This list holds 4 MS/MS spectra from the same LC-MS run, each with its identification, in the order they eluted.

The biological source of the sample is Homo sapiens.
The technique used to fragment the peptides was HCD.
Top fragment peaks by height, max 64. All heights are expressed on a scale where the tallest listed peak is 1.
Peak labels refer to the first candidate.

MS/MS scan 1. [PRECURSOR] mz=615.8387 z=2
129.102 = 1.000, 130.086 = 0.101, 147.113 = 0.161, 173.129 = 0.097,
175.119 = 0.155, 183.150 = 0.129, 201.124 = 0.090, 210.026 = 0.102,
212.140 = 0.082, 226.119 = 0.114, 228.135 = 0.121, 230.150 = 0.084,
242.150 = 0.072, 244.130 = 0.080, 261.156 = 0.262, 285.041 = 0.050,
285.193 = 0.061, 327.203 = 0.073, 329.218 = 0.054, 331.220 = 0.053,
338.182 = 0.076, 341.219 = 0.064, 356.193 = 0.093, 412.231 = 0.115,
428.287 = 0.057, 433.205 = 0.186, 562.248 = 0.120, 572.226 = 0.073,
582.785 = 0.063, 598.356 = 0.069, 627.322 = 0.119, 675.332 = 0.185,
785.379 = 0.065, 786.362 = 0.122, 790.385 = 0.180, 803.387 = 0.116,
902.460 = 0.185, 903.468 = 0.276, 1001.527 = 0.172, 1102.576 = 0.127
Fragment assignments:
m/z 129.102: y1-H2O
m/z 261.156: y2
m/z 433.205: y4
m/z 902.460: y8
m/z 675.332: y6
m/z 1001.527: y9
m/z 147.113: y1
m/z 1102.576: y10
m/z 786.362: y7-NH3
m/z 562.248: y5
m/z 803.387: y7
m/z 130.086: y1-NH3
m/z 230.150: b2
m/z 212.140: b2-H2O
m/z 244.130: y2-NH3
m/z 327.203: int(VVQ)
m/z 785.379: y7-H2O
m/z 341.219: int(VQL)
m/z 428.287: b4
m/z 329.218: b3
Peptide: KTVVQLEGDNK [confident, 99%]

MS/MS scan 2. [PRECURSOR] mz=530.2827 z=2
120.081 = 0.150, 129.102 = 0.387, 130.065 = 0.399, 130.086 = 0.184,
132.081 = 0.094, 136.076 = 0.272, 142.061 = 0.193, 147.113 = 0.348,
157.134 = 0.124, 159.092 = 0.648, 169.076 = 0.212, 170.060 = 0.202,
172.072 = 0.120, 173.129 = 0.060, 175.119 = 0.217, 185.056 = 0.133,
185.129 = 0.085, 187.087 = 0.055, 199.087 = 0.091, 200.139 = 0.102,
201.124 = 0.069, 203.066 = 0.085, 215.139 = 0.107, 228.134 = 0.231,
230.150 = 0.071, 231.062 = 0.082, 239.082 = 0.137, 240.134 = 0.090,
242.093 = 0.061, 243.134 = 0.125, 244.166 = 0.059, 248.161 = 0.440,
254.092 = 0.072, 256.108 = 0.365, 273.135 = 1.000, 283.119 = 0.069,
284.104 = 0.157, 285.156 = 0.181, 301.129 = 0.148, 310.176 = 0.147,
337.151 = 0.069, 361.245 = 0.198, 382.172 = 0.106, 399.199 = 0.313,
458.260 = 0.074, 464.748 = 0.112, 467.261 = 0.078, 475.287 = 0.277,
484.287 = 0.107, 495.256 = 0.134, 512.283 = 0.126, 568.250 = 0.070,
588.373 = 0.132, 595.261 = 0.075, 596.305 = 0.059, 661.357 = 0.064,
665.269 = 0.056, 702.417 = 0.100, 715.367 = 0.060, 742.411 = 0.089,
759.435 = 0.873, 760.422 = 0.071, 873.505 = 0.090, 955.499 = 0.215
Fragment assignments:
m/z 273.135: a2
m/z 759.435: y7
m/z 159.092: immonium W
m/z 248.161: y2
m/z 129.102: y1-H2O
m/z 147.113: y1
m/z 399.199: int(GNLN)
m/z 475.287: y4
m/z 228.134: int(NL)
m/z 361.245: y3
m/z 130.086: y1-NH3
m/z 285.156: int(GNL)
m/z 284.104: b2-NH3
m/z 301.129: b2
m/z 588.373: y5
m/z 172.072: int(GN)
m/z 464.748: y8-NH3^2
m/z 215.139: int(IT)
m/z 200.139: int(NL-CO)
m/z 702.417: y6
m/z 742.411: y7-NH3
m/z 458.260: y4-NH3
m/z 230.150: y2-H2O
m/z 568.250: b5-NH3
m/z 283.119: b2-H2O
Peptide: NWGNLNITK [confident, 99%]

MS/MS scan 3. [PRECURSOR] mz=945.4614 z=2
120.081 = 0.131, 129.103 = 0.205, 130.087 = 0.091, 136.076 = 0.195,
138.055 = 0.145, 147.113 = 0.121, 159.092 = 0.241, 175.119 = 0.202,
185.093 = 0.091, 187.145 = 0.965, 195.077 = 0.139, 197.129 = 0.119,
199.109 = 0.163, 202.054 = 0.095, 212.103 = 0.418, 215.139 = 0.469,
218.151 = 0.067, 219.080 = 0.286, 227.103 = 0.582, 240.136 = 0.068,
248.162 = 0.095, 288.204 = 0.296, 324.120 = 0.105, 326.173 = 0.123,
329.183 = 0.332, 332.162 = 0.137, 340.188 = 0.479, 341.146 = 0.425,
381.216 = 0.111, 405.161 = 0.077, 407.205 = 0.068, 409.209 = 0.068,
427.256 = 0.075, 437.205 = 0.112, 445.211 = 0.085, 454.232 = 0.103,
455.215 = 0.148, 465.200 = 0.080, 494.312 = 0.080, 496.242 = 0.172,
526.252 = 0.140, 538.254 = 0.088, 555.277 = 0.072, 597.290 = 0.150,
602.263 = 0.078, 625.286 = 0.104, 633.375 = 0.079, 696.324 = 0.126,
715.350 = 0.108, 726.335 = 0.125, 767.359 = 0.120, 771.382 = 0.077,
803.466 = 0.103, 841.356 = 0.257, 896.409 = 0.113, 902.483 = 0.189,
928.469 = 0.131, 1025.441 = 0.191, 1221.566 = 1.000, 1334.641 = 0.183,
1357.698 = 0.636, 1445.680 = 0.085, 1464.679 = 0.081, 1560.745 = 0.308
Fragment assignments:
m/z 1221.566: y11
m/z 187.145: a2
m/z 227.103: int(PE)
m/z 340.188: int(PEL)
m/z 215.139: b2
m/z 341.146: int(NPE)
m/z 212.103: int(NP)
m/z 329.183: b3
m/z 1560.745: y14
m/z 129.103: y1-H2O
m/z 136.076: immonium Y
m/z 1025.441: y9
m/z 1334.641: y12
m/z 496.242: y4
m/z 199.109: int(PE-CO)
m/z 597.290: int(PVEEAA)
m/z 455.215: int(PVEE)
m/z 526.252: int(PVEEA)
m/z 696.324: y6
m/z 326.173: int(PVE)
m/z 147.113: y1
m/z 767.359: y7
m/z 197.129: b2-H2O
m/z 896.409: y8
m/z 381.216: y3
m/z 625.286: y5
m/z 454.232: int(INPE)
m/z 130.087: y1-NH3
m/z 538.254: b5-NH3
m/z 1445.680: y13-H2O
m/z 555.277: b5
m/z 409.209: b4-NH3
m/z 218.151: y2
Peptide: TINPELPVEEAAEDYAK with an M+1 precursor [fairly confident, 90%]

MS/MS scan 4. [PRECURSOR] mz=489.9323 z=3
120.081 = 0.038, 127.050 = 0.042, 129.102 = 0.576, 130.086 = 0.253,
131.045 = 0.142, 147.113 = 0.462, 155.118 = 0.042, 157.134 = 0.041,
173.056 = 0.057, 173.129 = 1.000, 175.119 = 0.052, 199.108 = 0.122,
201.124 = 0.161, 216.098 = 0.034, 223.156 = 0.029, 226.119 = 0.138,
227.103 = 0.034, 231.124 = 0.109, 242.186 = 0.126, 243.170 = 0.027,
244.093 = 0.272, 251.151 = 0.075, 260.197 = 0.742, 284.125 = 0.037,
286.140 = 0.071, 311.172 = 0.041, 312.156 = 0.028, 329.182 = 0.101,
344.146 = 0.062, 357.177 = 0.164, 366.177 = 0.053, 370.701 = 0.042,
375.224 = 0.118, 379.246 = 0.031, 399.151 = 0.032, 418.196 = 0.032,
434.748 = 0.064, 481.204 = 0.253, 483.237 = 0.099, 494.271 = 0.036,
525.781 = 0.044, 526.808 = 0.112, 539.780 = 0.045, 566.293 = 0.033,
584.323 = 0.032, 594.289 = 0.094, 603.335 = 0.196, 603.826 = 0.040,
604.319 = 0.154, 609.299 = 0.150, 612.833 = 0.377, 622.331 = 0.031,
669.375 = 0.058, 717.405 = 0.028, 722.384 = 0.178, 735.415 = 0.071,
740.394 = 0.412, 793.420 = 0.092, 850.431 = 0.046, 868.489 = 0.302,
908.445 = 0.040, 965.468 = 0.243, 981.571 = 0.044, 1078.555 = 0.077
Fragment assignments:
m/z 260.197: y2
m/z 129.102: y1-H2O
m/z 147.113: y1
m/z 740.394: y6
m/z 612.833: y11^2
m/z 868.489: y7
m/z 244.093: int(GDA)
m/z 481.204: int(HLDD)
m/z 130.086: y1-NH3
m/z 603.335: y5
m/z 722.384: y6-H2O
m/z 357.177: int(LGDA)
m/z 604.319: y11-NH3^2
m/z 131.045: b1
m/z 226.119: b2-H2O
m/z 242.186: y2-H2O
m/z 375.224: y3
m/z 526.808: y9^2
m/z 251.151: int(HL)
m/z 286.140: int(LGD)
m/z 434.748: y7^2
m/z 344.146: int(LDD)
m/z 669.375: y12^2
m/z 173.056: int(GD)
m/z 366.177: int(HLD)
m/z 981.571: y8
m/z 370.701: y6^2
m/z 603.826: y11-H2O^2
m/z 494.271: int(KHLD)
m/z 584.323: y10^2
m/z 379.246: int(IKH)
m/z 223.156: int(HL-CO)
m/z 243.170: y2-NH3
Peptide: [Carbamyl]-SLGDAIKHLDDLK [confident, 99%]